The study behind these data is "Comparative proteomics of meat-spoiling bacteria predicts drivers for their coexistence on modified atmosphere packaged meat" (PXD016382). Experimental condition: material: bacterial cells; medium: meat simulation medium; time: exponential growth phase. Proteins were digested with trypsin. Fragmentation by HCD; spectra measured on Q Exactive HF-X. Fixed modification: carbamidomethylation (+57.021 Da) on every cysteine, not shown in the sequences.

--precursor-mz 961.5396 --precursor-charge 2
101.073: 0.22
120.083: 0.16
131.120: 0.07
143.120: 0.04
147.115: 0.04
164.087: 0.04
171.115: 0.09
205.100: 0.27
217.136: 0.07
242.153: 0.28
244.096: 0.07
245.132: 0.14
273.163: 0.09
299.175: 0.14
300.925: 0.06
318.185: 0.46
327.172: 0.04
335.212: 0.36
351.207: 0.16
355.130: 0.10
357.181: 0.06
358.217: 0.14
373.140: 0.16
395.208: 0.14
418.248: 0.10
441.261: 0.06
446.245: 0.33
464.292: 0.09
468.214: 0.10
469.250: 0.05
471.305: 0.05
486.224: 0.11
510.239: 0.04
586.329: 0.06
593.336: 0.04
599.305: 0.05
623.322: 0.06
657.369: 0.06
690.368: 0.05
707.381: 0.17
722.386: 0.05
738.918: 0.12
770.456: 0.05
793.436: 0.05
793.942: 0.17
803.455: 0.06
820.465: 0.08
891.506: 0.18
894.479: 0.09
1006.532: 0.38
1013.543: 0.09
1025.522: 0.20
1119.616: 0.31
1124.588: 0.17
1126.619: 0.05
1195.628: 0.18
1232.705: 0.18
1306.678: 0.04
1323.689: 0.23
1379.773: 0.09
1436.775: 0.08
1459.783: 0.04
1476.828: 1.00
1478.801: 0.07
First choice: FGLQPFLIDAINEIGFK (confidence 0.99)
Intensity explained: 67% | Protein: DEAD-box ATP-dependent RNA helicase CshB (cshB, A0A2R8A1F1) | Residues the ladder does not order: F1-G2, G15-F16
Interpreted peaks: y13 (1476.828), b3 (318.185), y9 (1006.532), b4 (446.245), y10 (1119.616), LQ internal (242.153), b2 (205.100), imm Q (101.073), y8 (891.506), y11 (1232.705), y14-18^2 (793.942), y6 (707.381), y3 (351.207), imm F (120.083), PFL internal (358.217), PF internal (245.132), GLQ internal (299.175), y13^2 (738.918), a4 (418.248), y4 (464.292), y12 (1379.773), GL internal (171.115), y7 (820.465), PF-28 internal (217.136), NE internal (244.096), PFLID internal (586.329), INE internal (357.181), b7 (803.455), PFLIDA internal (657.369), PFLI internal (471.305), b6 (690.368), GL-28 internal (143.120), y1 (147.115), y5 (593.336)